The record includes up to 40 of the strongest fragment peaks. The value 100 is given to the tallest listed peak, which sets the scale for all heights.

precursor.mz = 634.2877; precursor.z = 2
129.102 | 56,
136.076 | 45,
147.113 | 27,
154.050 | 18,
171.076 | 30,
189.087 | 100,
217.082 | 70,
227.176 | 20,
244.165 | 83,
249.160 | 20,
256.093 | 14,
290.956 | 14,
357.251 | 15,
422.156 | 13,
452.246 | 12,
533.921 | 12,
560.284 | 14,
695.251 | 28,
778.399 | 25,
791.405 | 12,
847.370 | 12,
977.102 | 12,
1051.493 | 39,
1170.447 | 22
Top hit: SEGSEYEEIPK
Reliability: low, 50%
Close rivals: SEGSEYEELPK (low, 50%)
Mass alone cannot separate the I and L versions.
Neutral mass: 1266.561 Da
Peak labels (top candidate):
129.102 | 56 (y_1-H2O+),
136.076 | 45 (imm Y),
147.113 | 27 (y_1+),
154.050 | 18 (unassigned),
171.076 | 30 (unassigned),
189.087 | 100 (a_2+),
217.082 | 70 (b_2+),
227.176 | 20 (unassigned),
244.165 | 83 (y_2+),
249.160 | 20 (unassigned),
256.093 | 14 (b_3-H2O+),
290.956 | 14 (unassigned),
357.251 | 15 (y_3+),
422.156 | 13 (internal EYE),
452.246 | 12 (unassigned),
533.921 | 12 (unassigned),
560.284 | 14 (unassigned),
695.251 | 28 (unassigned),
778.399 | 25 (y_6+),
791.405 | 12 (unassigned),
847.370 | 12 (unassigned),
977.102 | 12 (unassigned),
1051.493 | 39 (y_9+),
1170.447 | 22 (unassigned)

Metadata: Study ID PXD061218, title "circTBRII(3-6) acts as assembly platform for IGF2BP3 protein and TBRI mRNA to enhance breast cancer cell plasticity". Biological source: Homo sapiens. Sample details: strain: MDA-MB-231; material: cell lysate; extract: RNA pull-down with biotinylated antisense probe, on-bead tryptic digest. Peptides were produced with trypsin as the protease. Acquisition details: instrument Orbitrap Exploris 480, fragmentation HCD.